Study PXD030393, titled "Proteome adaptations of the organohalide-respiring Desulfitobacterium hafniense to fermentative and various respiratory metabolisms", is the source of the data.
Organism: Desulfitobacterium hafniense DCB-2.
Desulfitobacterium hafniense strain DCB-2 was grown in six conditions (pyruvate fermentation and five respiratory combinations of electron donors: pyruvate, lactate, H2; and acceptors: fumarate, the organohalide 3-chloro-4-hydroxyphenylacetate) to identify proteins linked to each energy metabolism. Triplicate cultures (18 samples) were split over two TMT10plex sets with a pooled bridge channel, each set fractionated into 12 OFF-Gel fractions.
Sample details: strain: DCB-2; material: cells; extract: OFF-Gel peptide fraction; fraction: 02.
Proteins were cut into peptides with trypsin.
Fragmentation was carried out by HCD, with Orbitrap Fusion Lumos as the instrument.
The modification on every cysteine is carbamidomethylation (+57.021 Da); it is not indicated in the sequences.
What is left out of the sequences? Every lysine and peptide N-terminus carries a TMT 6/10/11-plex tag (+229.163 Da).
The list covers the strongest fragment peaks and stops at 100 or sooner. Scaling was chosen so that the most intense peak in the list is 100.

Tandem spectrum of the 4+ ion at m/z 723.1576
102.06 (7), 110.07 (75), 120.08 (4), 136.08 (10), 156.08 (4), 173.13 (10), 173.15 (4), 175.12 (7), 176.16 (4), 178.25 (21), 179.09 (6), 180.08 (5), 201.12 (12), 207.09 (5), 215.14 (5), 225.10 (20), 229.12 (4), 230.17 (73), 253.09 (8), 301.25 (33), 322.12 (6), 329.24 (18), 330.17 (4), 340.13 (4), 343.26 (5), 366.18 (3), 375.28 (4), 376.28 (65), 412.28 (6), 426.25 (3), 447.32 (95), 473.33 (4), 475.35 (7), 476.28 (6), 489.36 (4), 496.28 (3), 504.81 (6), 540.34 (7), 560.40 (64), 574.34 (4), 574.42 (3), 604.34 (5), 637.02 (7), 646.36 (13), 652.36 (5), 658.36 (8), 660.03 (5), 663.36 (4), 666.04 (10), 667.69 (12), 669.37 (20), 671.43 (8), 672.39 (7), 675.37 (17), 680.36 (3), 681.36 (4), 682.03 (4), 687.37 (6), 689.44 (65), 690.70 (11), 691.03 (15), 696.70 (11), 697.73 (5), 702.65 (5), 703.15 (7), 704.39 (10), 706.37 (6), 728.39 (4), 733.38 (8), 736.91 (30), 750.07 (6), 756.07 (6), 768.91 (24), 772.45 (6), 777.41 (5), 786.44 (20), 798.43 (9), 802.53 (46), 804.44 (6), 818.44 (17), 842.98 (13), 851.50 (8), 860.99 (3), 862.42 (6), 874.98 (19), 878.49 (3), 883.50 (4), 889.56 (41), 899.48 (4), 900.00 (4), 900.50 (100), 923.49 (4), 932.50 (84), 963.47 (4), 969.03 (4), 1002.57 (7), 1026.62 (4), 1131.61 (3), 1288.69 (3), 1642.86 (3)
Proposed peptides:
#1 VM(+15.99)QEETSKEVLDHSLEIAK: very high
PTMs: oxidation on M2 | Formula: C117[13C]12H216N27[15N]3O41S | Precursor error: +8.3 ppm | Explained intensity: 65% | Bond coverage: 17 of 18 | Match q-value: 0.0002 | Protein's organism: Desulfitobacterium hafniense
Peak identities: 102.06 imm. E, 110.07 imm. H, 173.13 internal SL-CO, 201.12 internal SL, 207.09 internal HS-H2O, 225.10 internal HS, 229.12 internal EV, 230.17 whole tag, 253.09 internal DH, 301.25 a1, 322.12 internal DHS-H2O, 329.24 b1, 330.17 internal SLE, 340.13 internal DHS, 366.18 internal LDH, 376.28 y1, 412.28 b2-CH4SO, 447.32 y2, 476.28 b2, 504.81 y7-H2O++, 540.34 b3-CH4SO, 560.40 y3, 574.34 internal SKE, 604.34 b3, 667.69 b13+++, 671.43 y4-H2O, 689.44 y4, 696.70 b14+++, 704.39 b8++, 733.38 b4, 768.91 b9++, 777.41 b16+++, 798.43 b5-CH4SO, 802.53 y5, 818.44 b10++, 862.42 b5, 874.98 b11++, 889.56 y6, 899.48 b6-CH4SO, 923.49 b12-H2O++, 932.50 b12++, 963.47 b6, 1026.62 y7